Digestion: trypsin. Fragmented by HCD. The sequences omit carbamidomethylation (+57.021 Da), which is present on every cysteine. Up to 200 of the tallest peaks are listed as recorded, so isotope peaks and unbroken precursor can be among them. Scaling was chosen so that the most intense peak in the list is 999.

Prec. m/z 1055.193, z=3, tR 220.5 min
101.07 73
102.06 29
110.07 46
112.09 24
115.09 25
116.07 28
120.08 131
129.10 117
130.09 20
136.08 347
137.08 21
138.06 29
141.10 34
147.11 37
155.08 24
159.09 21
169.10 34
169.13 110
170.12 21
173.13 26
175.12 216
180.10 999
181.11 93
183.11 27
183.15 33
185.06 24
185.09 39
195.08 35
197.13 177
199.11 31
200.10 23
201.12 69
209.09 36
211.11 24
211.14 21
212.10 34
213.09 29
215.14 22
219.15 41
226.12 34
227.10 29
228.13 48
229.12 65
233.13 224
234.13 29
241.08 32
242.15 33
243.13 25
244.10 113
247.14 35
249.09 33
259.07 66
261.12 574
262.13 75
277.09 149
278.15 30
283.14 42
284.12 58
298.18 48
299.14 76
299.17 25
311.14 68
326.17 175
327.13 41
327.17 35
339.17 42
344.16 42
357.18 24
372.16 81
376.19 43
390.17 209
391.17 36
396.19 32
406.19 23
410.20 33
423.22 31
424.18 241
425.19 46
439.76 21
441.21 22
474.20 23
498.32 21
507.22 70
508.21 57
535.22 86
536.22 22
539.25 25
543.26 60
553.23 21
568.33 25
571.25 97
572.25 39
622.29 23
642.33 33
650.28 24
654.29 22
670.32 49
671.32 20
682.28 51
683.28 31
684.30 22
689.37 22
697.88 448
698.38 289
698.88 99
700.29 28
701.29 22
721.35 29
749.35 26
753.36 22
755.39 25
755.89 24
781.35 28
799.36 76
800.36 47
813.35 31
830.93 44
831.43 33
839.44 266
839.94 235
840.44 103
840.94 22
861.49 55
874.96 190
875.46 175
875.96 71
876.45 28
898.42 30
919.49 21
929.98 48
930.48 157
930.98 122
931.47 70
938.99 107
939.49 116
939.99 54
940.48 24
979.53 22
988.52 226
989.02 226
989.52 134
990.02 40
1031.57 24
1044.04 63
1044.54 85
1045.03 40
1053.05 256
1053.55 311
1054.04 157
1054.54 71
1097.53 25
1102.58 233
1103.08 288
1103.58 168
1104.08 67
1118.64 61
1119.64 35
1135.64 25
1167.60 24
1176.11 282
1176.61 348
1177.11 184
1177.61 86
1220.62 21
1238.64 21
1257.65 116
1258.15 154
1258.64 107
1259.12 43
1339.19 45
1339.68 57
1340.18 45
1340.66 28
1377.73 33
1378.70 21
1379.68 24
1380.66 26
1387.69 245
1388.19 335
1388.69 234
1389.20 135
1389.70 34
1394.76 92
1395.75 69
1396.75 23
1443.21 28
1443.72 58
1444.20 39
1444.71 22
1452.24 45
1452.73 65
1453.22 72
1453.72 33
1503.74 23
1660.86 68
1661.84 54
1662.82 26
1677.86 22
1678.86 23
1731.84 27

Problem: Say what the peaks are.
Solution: 175.12 is y1, 439.76 is y7²⁺, 568.33 is y10²⁺, 1394.76 is y12, 697.88 is y12²⁺, 755.39 is y13²⁺, 1677.86 is y15, 839.44 is y15²⁺, 874.96 is y16²⁺, 938.99 is y17²⁺, 988.52 is y18²⁺, 1053.05 is y19²⁺, 1102.58 is y20²⁺, 1176.11 is y21²⁺, 1257.65 is y22²⁺, 1339.19 is y23²⁺, 1387.69 is y24²⁺, 261.12 is b2, 390.17 is b3, 650.28 is b5, 813.35 is b6, 498.32 is y4-NH3, 861.49 is y7-NH3, 1118.64 is y10-NH3, 1377.73 is y12-NH3, 689.37 is y12-NH3²⁺, 1660.86 is y15-NH3, 830.93 is y15-NH3²⁺, 929.98 is y17-H2O²⁺, 930.48 is y17-NH3²⁺, 979.53 is y18-H2O²⁺, 1044.04 is y19-H2O²⁺, 1167.60 is y21-NH3²⁺, 1378.70 is y24-H2O²⁺, 1443.21 is y25-H2O²⁺, 1443.72 is y25-NH3²⁺, 197.13 is b2-CH4SO, 326.17 is b3-CH4SO, 372.16 is b3-H2O, 423.22 is b4-CH4SO, 749.35 is b6-CH4SO, 233.13 is a2, 622.29 is a5, 141.10 is internal-AP-CO, 169.10 is internal-AP, 173.13 is internal-TV-CO, 183.11 is internal-TV-H2O, 199.11 is internal-EP-CO, 200.10 is internal-QA, 201.12 is internal-TV, 209.09 is internal-EP-H2O, 211.11 is internal-VE-H2O, 219.15 is internal-FV-CO, 227.10 is internal-EP, 228.13 is internal-VQ, 229.12 is internal-VE, 247.14 is internal-FV, 249.09 is internal-M[Oxidation]E-CO, 259.07 is internal-M[Oxidation]E-H2O, 277.09 is internal-M[Oxidation]E, 283.14 is internal-YF-CO, 284.12 is internal-PAD, 299.14 is internal-YY-CO, 299.17 is internal-VQA, 311.14 is internal-YF, 327.13 is internal-YY, 339.17 is internal-EVQ-H2O, 357.18 is internal-EVQ, 376.19 is internal-FVE, 410.20 is internal-YFV, 424.18 is internal-PYY, 474.20 is internal-YYF, 539.25 is internal-YFVE, 553.23 is internal-EPYY, 571.25 is internal-PYYF, 670.32 is internal-PYYFV, 799.36 is internal-PYYFVE, 101.07 is Q immonium, 102.06 is E immonium, 112.09 is R-NH3 immonium, 120.08 is F immonium, 136.08 is Y immonium, 137.08 is Y immonium 13C, 234.13 is a2 13C, 262.13 is b2 13C, 391.17 is b3 13C, 425.19 is internal-PYY 13C, 572.25 is internal-PYYF 13C, 671.32 is internal-PYYFV 13C, 698.38 is y12²⁺ 13C, 698.88 is y12²⁺ 13C2, 755.89 is y13²⁺ 13C, 800.36 is internal-PYYFVE 13C, 831.43 is y15-NH3²⁺ 13C, 839.94 is y15²⁺ 13C, 840.44 is y15²⁺ 13C2, 840.94 is y15²⁺ 13C3, 875.46 is y16²⁺ 13C, 875.96 is y16²⁺ 13C2, 930.98 is y17-NH3²⁺ 13C, 931.47 is y17-NH3²⁺ 13C2, 939.49 is y17²⁺ 13C, 939.99 is y17²⁺ 13C2, 989.02 is y18²⁺ 13C, 989.52 is y18²⁺ 13C2, 990.02 is y18²⁺ 13C3, 1044.54 is y19-H2O²⁺ 13C, 1053.55 is y19²⁺ 13C, 1054.04 is y19²⁺ 13C2, 1054.54 is y19²⁺ 13C3, 1103.08 is y20²⁺ 13C, 1103.58 is y20²⁺ 13C2, 1104.08 is y20²⁺ 13C3, 1119.64 is y10-NH3 13C, 1176.61 is y21²⁺ 13C, 1177.11 is y21²⁺ 13C2, 1177.61 is y21²⁺ 13C3, 1258.15 is y22²⁺ 13C, 1258.64 is y22²⁺ 13C2, 1339.68 is y23²⁺ 13C, 1340.18 is y23²⁺ 13C2, 1388.19 is y24²⁺ 13C, 1388.69 is y24²⁺ 13C2, 1389.20 is y24²⁺ 13C3, 1395.75 is y12 13C, 1396.75 is y12 13C2, 1678.86 is y15 13C

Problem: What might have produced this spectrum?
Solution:
* LM[Oxidation]EPYYFVEVQAPADCVSAVYTVLARR (very strong, 99%)

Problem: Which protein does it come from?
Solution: 116 kDa U5 small nuclear ribonucleoprotein component (EFTUD2, Q15029), residues 827 to 853.